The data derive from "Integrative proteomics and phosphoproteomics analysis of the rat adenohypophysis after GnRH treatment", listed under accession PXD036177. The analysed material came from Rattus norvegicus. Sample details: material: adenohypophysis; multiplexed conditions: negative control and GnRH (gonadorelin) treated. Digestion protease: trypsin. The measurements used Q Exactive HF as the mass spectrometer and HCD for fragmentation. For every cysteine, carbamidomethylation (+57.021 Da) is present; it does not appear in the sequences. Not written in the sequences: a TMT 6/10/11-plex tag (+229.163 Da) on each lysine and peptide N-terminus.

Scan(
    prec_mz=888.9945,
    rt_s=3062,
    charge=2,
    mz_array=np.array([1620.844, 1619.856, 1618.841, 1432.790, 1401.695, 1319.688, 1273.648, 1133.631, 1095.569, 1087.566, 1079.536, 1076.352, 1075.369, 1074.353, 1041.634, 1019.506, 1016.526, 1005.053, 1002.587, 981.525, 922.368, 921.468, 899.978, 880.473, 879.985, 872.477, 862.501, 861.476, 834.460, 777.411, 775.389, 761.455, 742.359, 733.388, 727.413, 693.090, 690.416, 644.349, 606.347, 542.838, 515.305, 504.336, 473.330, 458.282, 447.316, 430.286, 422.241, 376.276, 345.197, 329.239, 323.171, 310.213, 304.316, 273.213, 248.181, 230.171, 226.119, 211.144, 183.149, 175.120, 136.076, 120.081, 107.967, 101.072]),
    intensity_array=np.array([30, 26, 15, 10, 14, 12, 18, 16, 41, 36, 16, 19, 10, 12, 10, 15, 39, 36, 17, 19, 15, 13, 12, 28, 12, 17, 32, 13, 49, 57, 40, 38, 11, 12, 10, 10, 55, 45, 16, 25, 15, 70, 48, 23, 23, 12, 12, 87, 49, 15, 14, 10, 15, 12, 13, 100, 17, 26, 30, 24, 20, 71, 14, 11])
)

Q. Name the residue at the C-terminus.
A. The residue is lysine (K).

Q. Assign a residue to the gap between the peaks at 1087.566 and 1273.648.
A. The residue mass of tryptophan (W) is 186.079, which matches the gap of 186.082.

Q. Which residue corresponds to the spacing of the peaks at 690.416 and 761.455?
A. Gap of 71.039 observed, consistent with residue mass 71.037 for alanine (A).

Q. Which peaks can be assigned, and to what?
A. 376.28 -> y1, 447.32 -> y2, 504.34 -> y3, 690.42 -> y4, 761.46 -> y5, 1002.59 -> y7, 1133.63 -> y8, 1319.69 -> y10, 1432.79 -> y11, 345.20 -> b1, 458.28 -> b2, 515.31 -> b3, 644.35 -> b4, 775.39 -> b5, 1016.53 -> b7, 1087.57 -> b8, 1273.65 -> b9, 1401.70 -> b11, 872.48 -> y6-17, 430.29 -> a2, 879.99 -> precursor-18^2+, 880.47 -> precursor-17^2+, 101.07 -> imm. Q, 230.17 -> intact tag

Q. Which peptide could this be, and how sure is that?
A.
1. DLGEMLQAWGAK - confident

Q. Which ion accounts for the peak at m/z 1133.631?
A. The ion observed at m/z 1133.631 is y8. It represents the last 8 residues (MLQAWGAK), charge 1+.